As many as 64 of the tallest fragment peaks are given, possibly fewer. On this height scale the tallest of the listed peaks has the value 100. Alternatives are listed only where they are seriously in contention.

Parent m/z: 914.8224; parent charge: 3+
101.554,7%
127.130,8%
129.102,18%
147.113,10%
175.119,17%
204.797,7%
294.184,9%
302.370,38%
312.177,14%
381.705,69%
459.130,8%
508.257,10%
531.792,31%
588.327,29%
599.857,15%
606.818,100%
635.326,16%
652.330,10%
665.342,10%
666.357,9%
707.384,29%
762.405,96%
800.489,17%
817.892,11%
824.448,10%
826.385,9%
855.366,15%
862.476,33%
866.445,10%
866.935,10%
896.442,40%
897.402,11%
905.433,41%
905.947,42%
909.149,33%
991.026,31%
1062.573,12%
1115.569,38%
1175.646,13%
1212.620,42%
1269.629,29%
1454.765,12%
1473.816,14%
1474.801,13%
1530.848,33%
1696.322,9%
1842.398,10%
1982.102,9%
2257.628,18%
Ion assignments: y1 +R (175.119); y2 +H (312.177); y5 +PQQ (665.342); y6 +P (762.405); y6²⁺ (381.705); y9 +PQQ (1115.569); y10 +P (1212.620); y10²⁺ (606.818); y11 +G (1269.629); y11²⁺ (635.326); b7 (666.357); b11 (1062.573); b11²⁺ (531.792); b12 +L (1175.646); b12²⁺ (588.327); b15 +LGQ (1473.816); b16 +G (1530.848); b20²⁺ (991.026); parent-NH3³⁺ (909.149)
Possible peptides: {"GALRPGNGPEILLGQGPPQQPPQQHR": 0.90}
Modifications: none; Molecular formula: C119H192N40O35; Calculated monoisotopic mass: 2741.4474 Da; Precursor mass error: -0.7 ppm; Protein match: BMP-2-inducible protein kinase (BMP2K, Q9NSY1); Organism: Homo sapiens; Measured neutral mass: 2741.445 Da; Stretches of unproven order: G1-N7, G8-I11, L13-Q15, P18-Q20, P22-Q24

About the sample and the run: Species of origin: Homo sapiens. The sample: material: cultured breast cancer cells. The protein sample was treated with trypsin for digestion. Which fragmentation method? HCD.